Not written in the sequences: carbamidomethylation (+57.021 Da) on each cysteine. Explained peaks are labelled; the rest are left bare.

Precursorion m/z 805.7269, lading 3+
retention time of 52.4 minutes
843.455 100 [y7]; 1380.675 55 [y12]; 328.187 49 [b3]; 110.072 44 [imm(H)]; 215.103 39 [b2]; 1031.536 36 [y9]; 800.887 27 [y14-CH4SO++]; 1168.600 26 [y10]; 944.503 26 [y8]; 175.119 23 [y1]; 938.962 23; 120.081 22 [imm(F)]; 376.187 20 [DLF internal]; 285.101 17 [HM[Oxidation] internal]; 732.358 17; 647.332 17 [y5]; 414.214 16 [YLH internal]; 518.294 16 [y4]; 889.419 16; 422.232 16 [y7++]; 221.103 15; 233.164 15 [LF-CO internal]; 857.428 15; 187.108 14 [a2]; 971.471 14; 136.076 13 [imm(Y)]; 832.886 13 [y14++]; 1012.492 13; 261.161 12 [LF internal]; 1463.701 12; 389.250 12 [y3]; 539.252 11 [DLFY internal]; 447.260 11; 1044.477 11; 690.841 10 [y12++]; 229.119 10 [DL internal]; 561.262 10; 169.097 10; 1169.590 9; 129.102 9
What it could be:
- VDLFYLHM[Oxidation]PDHSTPVEETLR - secure
Calculated monoisotopic mass: 2414.1576 Da
Share of listed intensity explained: 78%
Organism: Homo sapiens
Neutral mass: 2414.159 Da
Stretches of unproven order: V1-D2, F4-L6, H7-M8, P9-D10, P14-V15, T18-L19

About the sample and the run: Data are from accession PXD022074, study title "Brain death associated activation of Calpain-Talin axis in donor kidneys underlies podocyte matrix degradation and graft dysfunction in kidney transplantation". The sample material stems from Homo sapiens. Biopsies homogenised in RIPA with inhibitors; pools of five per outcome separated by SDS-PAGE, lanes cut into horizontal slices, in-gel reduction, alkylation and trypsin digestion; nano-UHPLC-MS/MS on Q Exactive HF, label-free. The peptides come from proteins digested with trypsin. Instrument of acquisition: Q Exactive HF.